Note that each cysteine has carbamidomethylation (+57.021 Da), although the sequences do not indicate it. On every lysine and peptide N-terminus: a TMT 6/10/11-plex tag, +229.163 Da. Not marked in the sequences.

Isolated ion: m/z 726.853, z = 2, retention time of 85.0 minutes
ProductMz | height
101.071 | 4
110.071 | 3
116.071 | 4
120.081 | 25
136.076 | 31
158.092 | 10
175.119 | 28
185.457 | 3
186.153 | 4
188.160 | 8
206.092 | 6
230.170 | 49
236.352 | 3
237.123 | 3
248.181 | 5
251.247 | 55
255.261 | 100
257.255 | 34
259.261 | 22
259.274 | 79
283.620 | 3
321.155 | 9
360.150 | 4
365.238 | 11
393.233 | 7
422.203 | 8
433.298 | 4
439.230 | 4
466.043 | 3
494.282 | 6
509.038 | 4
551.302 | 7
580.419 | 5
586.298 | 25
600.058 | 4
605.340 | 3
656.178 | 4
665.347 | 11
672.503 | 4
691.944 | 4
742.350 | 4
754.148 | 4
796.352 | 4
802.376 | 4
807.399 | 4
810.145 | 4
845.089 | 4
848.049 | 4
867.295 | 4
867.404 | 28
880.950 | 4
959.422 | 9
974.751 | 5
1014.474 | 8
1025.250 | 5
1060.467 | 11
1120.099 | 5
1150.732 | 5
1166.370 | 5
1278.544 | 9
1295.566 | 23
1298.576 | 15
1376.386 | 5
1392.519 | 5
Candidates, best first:
* YTGNSDFTYR | 0.99
Mods: only the fixed ones; Calculated monoisotopic mass: 1451.6884 Da; Matched intensity: 37%; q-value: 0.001; Order taken from the database: S5-D6, T8-Y9
Explained peaks: 230.170 intact tag | 136.076 immonium Y | 175.119 y1 | 867.404 b6 | 586.298 y4 | 120.081 immonium F | 1060.467 y9 | 665.347 b4 | 365.238 a1 | 158.092 y1-NH3 | 321.155 y2-NH3 | 959.422 y8 | 422.203 y3-NH3 | 1014.474 b7 | 551.302 b3 | 393.233 b1 | 494.282 b2 | 360.150 internal TGNS | 439.230 y3

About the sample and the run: The sample analysed here came from Mytilus galloprovincialis. Sample details: run type: fraction series; material: hemocytes; tmt mix: 5 control and 5 Vibrio splendidus infected pools; fraction: high pH fraction 3. Cleavage enzyme: trypsin. The instrument was LTQ Orbitrap Elite.